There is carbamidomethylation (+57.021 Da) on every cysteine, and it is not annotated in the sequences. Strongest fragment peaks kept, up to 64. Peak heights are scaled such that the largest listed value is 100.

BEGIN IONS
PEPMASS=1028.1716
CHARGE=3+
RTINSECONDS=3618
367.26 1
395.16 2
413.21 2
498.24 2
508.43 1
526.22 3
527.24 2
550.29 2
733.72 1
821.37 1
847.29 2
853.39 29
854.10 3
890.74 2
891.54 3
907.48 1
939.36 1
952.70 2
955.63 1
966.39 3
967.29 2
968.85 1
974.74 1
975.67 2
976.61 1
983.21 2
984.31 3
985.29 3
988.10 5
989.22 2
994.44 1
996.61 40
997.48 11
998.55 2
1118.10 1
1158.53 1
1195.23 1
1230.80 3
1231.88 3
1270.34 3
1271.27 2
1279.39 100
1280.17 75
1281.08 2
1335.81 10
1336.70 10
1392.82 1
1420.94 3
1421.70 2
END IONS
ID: ELGLLPPEEEVEWNENKGQPEDLYVR
Estimated confidence: fairly high, 90%
Modified residues: none
Precursor error: -0.0 ppm
Share of listed intensity explained: 44%
Backbone bonds with an ion: 5 of 25
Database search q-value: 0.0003
Peak annotations: 526.22: b5, 853.39: y21+++, 891.54: y7, 985.29: y25+++, 1230.80: y20++, 1270.34: y21-H2O++, 1279.39: y21++, 1335.81: b12 or y22++, 1420.94: y24++

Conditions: Sampled organism(s): Trypanosoma cruzi Dm28c. Sample conditions: strain: Dm28c; genotype: wild type. The proteins had been digested by trypsin. Run on LTQ Orbitrap XL ETD. Expect fragment mass errors of up to 0.5 m/z.